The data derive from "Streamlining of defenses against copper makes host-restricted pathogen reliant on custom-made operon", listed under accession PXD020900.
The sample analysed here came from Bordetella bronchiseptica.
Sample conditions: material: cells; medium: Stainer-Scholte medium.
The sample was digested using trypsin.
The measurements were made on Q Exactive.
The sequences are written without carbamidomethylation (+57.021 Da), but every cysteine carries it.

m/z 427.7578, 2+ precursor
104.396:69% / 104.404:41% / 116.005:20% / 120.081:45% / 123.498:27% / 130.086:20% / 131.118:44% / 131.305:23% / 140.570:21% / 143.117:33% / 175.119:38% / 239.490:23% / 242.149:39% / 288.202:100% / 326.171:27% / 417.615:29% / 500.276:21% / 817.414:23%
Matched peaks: [(288.202, "y(2)"), (242.149, "b(2)"), (175.119, "y(1)"), (326.171, "int LPD"), (500.276, "y(4)")]
Putative peptide: LQLPDIR
Reliability: probable
Monoisotopic mass: 853.5022 Da; Share of listed intensity explained: 35%; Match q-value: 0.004; Protein match: DNA polymerase I (polA, A0ABR4REW5); Residues: 830-836; Protein's organism: Bordetella bronchiseptica